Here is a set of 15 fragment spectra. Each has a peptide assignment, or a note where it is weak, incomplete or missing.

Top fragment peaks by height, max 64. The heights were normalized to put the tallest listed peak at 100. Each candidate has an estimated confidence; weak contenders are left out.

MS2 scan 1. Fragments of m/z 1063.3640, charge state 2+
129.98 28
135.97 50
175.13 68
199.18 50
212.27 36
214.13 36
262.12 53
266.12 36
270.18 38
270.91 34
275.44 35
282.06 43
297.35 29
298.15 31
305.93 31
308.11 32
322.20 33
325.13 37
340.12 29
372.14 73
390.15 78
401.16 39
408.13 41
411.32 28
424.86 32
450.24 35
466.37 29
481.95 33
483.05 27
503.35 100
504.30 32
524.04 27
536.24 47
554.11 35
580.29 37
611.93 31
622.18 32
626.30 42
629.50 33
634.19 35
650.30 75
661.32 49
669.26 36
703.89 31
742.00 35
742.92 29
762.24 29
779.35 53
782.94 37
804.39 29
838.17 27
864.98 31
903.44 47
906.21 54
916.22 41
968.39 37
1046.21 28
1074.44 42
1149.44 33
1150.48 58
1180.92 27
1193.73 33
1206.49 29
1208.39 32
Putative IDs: unidentified

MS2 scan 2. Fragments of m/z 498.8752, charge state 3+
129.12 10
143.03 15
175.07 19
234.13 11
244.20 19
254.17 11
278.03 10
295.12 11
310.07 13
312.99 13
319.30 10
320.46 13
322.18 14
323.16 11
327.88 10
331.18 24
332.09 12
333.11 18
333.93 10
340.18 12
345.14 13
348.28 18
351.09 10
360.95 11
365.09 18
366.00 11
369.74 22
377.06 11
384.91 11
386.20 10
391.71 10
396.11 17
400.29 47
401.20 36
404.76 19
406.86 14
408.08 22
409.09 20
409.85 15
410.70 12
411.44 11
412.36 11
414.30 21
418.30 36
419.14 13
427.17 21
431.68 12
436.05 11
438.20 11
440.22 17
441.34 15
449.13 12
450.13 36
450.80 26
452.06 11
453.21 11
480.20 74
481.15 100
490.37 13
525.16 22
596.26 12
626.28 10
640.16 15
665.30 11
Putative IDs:
- TTHASSDGPET[Phospho]PSK: 95%
Ion assignments: 175.07 is a2+, 234.13 is y2+, 322.18 is b3-H2O+, 331.18 is y3+, 340.18 is b3+, 414.30 is y4-H3PO4+, 450.13 is y9-H3PO4++, 480.20 is b5-H2O+

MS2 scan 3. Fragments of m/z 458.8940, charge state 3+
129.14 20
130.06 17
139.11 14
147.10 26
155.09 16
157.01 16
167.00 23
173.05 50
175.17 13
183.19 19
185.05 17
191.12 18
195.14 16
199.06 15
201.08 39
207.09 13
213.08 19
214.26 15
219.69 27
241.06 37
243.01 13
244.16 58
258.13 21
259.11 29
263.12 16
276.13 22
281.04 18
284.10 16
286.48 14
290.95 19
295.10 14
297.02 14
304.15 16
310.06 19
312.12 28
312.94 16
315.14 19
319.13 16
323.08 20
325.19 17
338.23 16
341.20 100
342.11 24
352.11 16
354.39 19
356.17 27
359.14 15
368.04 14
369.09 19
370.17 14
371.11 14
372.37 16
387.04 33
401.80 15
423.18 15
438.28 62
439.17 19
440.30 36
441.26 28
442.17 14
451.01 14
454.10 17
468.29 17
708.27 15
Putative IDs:
- KGTS[Phospho]PGSELPPPK: 60%
- KGTSPGS[Phospho]ELPPPK: 20%
- KGT[Phospho]SPGSELPPPK: 15%
Ion assignments (first sequence): 147.10 is y1+, 244.16 is y2+, 276.13 is b5++ or y5++, 341.20 is y3+, 356.17 is b4-H3PO4+, 438.28 is y4+, 439.17 is y4+ isotope, 454.10 is b4+

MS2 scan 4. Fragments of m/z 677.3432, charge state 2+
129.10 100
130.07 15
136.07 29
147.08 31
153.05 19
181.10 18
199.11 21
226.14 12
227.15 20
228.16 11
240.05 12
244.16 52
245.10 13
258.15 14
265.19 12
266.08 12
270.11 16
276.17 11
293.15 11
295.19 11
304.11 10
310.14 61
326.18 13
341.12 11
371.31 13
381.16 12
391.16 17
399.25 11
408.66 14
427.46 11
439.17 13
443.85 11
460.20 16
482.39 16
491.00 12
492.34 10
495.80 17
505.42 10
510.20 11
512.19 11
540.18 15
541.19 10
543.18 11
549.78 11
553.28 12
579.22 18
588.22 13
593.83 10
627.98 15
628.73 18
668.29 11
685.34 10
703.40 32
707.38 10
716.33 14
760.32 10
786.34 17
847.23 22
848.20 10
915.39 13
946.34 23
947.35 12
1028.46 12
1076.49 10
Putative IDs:
- VKLET[Phospho]PNTFPK: 99%
Ion assignments: 129.10 is y1-H2O+, 147.08 is y1+, 226.14 is y2-H2O+, 227.15 is y2-NH3+, 244.16 is y2+, 341.12 is b3+, 391.16 is y3+, 492.34 is y4+, 553.28 is b5-H3PO4+, 627.98 is y10++, 668.29 is p-H2O++, 685.34 is y6-H2O+, 703.40 is y6+, 786.34 is y7-H3PO4+, 915.39 is y8-H3PO4+, 946.34 is b8-NH3+, 947.35 is b8-NH3+ isotope, 1028.46 is y9-H3PO4+

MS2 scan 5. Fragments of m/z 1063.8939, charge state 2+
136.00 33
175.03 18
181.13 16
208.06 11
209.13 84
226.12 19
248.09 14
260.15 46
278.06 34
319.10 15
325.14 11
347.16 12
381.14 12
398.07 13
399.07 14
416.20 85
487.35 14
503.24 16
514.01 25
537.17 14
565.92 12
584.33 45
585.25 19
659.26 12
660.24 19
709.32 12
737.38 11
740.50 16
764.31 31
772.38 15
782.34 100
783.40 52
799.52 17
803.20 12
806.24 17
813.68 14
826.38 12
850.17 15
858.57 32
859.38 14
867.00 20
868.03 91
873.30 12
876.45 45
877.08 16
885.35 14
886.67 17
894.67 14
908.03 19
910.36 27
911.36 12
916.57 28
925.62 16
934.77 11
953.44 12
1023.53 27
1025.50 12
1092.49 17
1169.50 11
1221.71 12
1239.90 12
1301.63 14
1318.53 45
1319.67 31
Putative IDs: not identified

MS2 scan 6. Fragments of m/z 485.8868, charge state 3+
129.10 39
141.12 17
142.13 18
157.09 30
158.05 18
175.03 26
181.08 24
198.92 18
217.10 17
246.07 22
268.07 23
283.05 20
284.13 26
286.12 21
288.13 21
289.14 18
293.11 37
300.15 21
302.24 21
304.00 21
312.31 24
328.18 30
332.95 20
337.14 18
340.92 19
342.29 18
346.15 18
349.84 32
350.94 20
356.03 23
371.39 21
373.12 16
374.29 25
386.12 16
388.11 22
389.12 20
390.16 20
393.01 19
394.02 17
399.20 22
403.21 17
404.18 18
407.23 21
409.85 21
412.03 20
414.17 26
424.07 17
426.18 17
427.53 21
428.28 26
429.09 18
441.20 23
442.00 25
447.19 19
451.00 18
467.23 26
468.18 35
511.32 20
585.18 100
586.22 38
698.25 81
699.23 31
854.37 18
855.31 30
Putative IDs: no confident match

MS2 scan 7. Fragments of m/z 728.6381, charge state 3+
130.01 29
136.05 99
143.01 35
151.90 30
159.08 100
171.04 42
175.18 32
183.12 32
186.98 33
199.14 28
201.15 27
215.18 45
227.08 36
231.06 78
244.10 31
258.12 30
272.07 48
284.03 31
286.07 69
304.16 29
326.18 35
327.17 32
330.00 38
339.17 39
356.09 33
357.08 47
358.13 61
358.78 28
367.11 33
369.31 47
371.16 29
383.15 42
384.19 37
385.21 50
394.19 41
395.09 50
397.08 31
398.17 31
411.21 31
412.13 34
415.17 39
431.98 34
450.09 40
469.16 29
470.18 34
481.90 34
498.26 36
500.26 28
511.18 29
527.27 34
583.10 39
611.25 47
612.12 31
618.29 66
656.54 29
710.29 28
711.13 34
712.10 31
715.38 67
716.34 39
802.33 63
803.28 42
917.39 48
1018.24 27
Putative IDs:
- ASWGLQDS[Phospho]PGSTDSPWQER: 65%
- ASWGLQDSPGS[Phospho]TDSPWQER: 30%
Ion assignments (first sequence): 175.18 is y1+, 258.12 is b5++, 304.16 is y2+, 618.29 is y4+, 715.38 is y5+, 716.34 is y5+ isotope, 802.33 is y6+, 803.28 is y6+ isotope, 917.39 is y7+

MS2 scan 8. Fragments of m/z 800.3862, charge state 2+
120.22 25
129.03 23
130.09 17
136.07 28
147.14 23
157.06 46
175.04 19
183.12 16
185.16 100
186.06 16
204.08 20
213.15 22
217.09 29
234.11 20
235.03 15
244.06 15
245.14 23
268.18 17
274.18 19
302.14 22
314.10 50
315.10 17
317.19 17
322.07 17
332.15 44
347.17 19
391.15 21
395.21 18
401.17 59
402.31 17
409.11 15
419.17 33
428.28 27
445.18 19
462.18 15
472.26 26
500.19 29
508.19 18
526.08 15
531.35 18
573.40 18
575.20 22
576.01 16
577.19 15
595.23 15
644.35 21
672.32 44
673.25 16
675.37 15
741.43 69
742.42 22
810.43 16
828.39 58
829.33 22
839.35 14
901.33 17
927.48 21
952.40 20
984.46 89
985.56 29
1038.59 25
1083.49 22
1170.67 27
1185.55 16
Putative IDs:
- SPFSVGVSPS[Phospho]LDLSK: 90%
- SPFSVGVS[Phospho]PSLDLSK: 10%
Ion assignments (first sequence): 120.22 is immonium F, 129.03 is y1-H2O+, 147.14 is y1+, 157.06 is a2+, 185.16 is b2+, 217.09 is y2-NH3+, 234.11 is y2+, 314.10 is b3-H2O+, 332.15 is b3+, 347.17 is y3+, 391.15 is a4+, 401.17 is b4-H2O+, 402.31 is b4-H2O+ isotope, 419.17 is b4+, 445.18 is y4-NH3+, 462.18 is y4+, 500.19 is b5-H2O+, 575.20 is b6+ or y5+, 644.35 is y6-H3PO4+, 741.43 is y7-H3PO4+, 828.39 is y8-H3PO4+, 829.33 is y8-H3PO4+ isotope, 839.35 is y7+, 927.48 is b10-H3PO4+ or y9-H3PO4+, 984.46 is y10-H3PO4+, 985.56 is y10-H3PO4+ isotope, 1083.49 is y11-H3PO4+, 1170.67 is y12-H3PO4+

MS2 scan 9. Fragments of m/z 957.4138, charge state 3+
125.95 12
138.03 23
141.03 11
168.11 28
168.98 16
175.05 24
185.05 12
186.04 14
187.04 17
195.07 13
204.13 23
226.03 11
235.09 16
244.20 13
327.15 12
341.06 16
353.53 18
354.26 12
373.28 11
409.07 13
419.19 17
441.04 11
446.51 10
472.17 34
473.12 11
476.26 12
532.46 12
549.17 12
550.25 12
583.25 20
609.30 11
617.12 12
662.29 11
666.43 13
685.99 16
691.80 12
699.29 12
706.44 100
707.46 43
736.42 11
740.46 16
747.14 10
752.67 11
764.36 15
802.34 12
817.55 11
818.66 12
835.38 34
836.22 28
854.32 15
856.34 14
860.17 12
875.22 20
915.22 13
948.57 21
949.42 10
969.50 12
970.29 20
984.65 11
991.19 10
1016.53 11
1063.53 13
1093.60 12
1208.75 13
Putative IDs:
- VSNPDNHAPYS[Phospho]EGDEDDLEPHAIIR: 85%
- VS[Phospho]NPDNHAPYSEGDEDDLEPHAIIR: 10%
Ion assignments (first sequence): 175.05 is y1+, 187.04 is b2+, 472.17 is y4+, 473.12 is y4+ isotope, 532.46 is y9++, 609.30 is y5+, 706.44 is y6+, 707.46 is y6+ isotope, 740.46 is y13++, 764.36 is b7+, 835.38 is b8+ or y7+, 948.57 is y8+, 949.42 is y8+ isotope, 969.50 is b18-H3PO4++ or y17-H3PO4++, 1063.53 is y9+

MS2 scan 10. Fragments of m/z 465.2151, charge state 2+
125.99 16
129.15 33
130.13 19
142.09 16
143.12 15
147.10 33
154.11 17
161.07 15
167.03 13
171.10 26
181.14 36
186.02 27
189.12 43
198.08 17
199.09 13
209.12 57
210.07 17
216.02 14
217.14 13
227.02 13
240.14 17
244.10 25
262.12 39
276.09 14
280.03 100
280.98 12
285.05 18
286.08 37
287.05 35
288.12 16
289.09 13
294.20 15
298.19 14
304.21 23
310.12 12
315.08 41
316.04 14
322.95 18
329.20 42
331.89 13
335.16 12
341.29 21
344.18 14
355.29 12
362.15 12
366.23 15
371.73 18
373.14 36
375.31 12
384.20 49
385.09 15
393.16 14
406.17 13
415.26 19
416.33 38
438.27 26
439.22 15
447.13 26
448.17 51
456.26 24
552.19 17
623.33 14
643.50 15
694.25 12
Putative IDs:
- HAAPAPS[Phospho]AK: 99%
Ion assignments: 129.15 is y1-H2O+, 147.10 is y1+, 181.14 is a2+, 189.12 is b4++, 209.12 is b2+, 262.12 is b3-H2O+, 280.03 is b3+, 384.20 is y4-H3PO4+, 416.33 is p-H3PO4++, 448.17 is b5+, 456.26 is p-H2O++, 552.19 is y6-H3PO4+, 623.33 is y7-H3PO4+, 694.25 is b7-H2O+ or y8-H3PO4+

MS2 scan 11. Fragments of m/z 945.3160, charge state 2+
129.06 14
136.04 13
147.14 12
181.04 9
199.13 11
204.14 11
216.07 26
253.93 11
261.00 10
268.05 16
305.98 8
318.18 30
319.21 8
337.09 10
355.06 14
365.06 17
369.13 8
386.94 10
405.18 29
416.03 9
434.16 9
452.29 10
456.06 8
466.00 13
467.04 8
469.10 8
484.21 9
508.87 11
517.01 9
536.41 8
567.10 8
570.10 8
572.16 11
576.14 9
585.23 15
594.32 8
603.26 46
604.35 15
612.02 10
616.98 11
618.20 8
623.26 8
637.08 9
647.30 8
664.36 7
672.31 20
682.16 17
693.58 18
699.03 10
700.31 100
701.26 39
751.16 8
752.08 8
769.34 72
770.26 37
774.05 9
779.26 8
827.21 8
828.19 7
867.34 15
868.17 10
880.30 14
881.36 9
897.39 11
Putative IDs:
- SQS[Phospho]S[Phospho]DTEQPS[Phospho]PTSGGGK: 75%
- SQS[Phospho]SDT[Phospho]EQPS[Phospho]PTSGGGK: 10%
- S[Phospho]QS[Phospho]SDTEQPS[Phospho]PTSGGGK: 5%
Ion assignments (first sequence): 129.06 is y1-H2O+, 147.14 is y1+, 199.13 is b2-NH3+, 204.14 is y2+, 216.07 is b2+, 261.00 is y3+, 318.18 is y4+, 355.06 is a3+, 365.06 is b3-H2O+, 405.18 is y5+, 434.16 is y9++, 567.10 is b5-H3PO4+, 585.23 is y7-H2O+, 603.26 is y7+, 604.35 is y7+ isotope, 637.08 is a5+, 672.31 is y8-H3PO4+, 769.34 is y9-H3PO4+, 770.26 is y8+, 867.34 is y9+, 868.17 is y9+ isotope, 897.39 is y10-H3PO4+

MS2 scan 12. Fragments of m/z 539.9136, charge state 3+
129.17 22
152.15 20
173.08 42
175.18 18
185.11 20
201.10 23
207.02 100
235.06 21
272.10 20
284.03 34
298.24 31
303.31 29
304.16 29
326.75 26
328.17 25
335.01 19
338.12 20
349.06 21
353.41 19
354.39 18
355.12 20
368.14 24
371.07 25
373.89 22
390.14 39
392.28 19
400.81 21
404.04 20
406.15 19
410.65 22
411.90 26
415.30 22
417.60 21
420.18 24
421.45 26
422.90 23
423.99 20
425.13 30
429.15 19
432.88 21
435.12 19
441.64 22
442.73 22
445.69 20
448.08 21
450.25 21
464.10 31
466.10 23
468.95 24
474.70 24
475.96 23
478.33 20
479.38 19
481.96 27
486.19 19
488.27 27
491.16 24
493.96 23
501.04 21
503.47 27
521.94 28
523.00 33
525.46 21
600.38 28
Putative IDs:
- SFSLASSGNS[Phospho]PISQR: 90%
Ion assignments: 175.18 is y1+, 207.02 is a2+, 235.06 is b2+, 303.31 is y2+, 390.14 is y3+, 503.47 is y4+, 600.38 is y5+

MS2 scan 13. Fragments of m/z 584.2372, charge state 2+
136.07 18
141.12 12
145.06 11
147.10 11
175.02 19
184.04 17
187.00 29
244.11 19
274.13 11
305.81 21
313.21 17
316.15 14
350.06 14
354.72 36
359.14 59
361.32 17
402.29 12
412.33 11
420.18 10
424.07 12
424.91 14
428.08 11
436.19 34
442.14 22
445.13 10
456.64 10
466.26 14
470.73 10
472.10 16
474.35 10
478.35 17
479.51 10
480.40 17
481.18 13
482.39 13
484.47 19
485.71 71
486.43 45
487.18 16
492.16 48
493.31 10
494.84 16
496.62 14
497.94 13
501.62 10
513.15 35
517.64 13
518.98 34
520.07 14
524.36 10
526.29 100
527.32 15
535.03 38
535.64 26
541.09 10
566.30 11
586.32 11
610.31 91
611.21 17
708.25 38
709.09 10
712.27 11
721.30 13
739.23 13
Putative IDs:
- GSGEEPAT[Phospho]PSR: 95%
- GSGEEPATPS[Phospho]R: 5%
Ion assignments (first sequence): 145.06 is b2+, 175.02 is y1+, 184.04 is b3-H2O+, 244.11 is y2-H2O+, 313.21 is b4-H2O+, 354.72 is y6++, 359.14 is y3+, 442.14 is y4-H3PO4+ or b5-H2O+, 513.15 is y5-H3PO4+, 535.03 is p-H3PO4++, 610.31 is y6-H3PO4+, 708.25 is y6+, 709.09 is y6+ isotope, 739.23 is y7-H3PO4+

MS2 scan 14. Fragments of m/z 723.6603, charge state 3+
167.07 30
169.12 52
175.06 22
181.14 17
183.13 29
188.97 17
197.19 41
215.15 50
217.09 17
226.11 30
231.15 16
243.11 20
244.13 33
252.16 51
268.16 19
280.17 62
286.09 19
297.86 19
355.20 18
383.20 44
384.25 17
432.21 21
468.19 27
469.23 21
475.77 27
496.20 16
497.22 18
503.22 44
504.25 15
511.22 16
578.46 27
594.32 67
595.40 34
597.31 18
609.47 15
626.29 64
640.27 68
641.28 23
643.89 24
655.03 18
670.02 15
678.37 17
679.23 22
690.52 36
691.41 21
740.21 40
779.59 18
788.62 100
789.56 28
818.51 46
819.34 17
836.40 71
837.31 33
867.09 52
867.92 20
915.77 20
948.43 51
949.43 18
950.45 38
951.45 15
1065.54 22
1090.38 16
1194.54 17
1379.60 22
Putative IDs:
- SES[Phospho]PIPVADQDNPVHAQER: 95%
Ion assignments: 175.06 is y1+, 188.97 is a2+, 217.09 is b2+, 252.16 is y4++, 286.09 is b3-H3PO4+ or y2-H2O+, 383.20 is b4-H3PO4+, 432.21 is y3+, 475.77 is y8++, 496.20 is b5-H3PO4+, 503.22 is y4+, 504.25 is y4+ isotope, 594.32 is b5+, 595.40 is b5+ isotope, 597.31 is y10++, 640.27 is y5+, 641.28 is y5+ isotope, 655.03 is y11++, 690.52 is y12++, 740.21 is y13++, 788.62 is y14++, 836.40 is y7+, 837.31 is y7+ isotope, 950.45 is y8+, 951.45 is y8+ isotope, 1065.54 is y9+, 1379.60 is y12+

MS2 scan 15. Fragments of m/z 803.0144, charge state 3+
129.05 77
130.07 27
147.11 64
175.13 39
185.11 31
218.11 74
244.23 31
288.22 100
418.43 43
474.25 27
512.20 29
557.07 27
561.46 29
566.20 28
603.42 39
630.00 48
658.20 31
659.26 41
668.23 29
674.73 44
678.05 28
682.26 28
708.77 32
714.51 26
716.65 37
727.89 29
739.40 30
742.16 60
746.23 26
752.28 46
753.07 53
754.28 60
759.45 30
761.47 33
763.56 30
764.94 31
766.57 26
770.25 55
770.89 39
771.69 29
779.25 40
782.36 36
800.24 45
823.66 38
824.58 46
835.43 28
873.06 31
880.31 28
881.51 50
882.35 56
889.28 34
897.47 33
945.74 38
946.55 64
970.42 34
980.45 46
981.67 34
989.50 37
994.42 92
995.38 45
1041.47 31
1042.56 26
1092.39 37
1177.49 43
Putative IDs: unknown

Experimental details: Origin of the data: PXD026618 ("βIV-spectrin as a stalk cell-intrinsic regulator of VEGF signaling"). The biological source of the sample is Mus musculus. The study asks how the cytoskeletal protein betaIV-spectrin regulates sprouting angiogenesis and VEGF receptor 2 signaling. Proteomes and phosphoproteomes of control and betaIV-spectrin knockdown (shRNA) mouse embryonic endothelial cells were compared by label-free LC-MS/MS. The instrument used was Orbitrap Fusion Lumos. Fragments were measured at unit resolution, so match them within 0.5 m/z.